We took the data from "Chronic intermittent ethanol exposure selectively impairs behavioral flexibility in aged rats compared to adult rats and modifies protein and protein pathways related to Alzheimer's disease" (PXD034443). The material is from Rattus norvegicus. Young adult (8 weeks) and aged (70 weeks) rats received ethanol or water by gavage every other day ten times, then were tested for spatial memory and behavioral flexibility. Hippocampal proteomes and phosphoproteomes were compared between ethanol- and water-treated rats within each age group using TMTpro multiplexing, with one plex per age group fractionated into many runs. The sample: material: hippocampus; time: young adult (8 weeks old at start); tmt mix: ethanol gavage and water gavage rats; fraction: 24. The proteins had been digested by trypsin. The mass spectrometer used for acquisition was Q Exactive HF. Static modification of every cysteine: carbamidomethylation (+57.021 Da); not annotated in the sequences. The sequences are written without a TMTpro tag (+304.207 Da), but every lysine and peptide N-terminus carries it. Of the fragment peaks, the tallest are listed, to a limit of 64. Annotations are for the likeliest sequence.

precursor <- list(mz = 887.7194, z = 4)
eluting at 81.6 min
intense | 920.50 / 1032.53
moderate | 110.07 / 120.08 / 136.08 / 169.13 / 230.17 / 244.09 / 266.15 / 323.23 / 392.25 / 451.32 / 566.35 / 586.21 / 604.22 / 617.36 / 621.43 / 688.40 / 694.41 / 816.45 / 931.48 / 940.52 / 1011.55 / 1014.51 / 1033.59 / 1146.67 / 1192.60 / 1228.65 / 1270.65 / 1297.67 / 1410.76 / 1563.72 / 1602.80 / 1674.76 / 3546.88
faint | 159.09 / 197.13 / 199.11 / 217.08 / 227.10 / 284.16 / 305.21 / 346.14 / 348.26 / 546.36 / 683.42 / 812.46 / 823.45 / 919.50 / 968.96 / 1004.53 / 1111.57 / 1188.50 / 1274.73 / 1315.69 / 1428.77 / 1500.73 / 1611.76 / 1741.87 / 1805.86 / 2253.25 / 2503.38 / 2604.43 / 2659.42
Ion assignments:
| m/z | ion |
|---|---|
| 451.32 | y1 |
| 566.35 | y2 |
| 694.41 | y3 |
| 823.45 | y4 |
| 920.50 | y5 |
| 1033.59 | y6 |
| 1146.67 | y7 |
| 1274.73 | y8 |
| 392.25 | b1 |
| 617.36 | b3 |
| 688.40 | b4 |
| 816.45 | b5 |
| 931.48 | b6 |
| 1032.53 | b7 |
| 1228.65 | b9 |
| 1315.69 | b10 |
| 1428.77 | b11 |
| 1014.51 | b7-18 |
| 1111.57 | b8-18 |
| 1297.67 | b10-18 |
| 1410.76 | b11-18 |
| 1004.53 | a7 |
| 169.13 | PV-28 internal |
| 197.13 | PV internal |
| 199.11 | TP internal |
| 217.08 | DT internal |
| 227.10 | PE internal |
| 244.09 | QD internal |
| 266.15 | PVS-18 internal |
| 284.16 | PVS internal |
| 305.21 | intact tag |
Match: SPQAQDTPVSIAGGQTGCTIQLLPEQDK [near certain, 99%]
Modifications: only the fixed ones | Chemical formula: C139[13C]14H253N37[15N]4O52S | Precursor mass error: -0.0 ppm | Bond coverage: 17 of 27 | Order not fixed by the main ion series: P2-Q3, P8-V9, A12-I20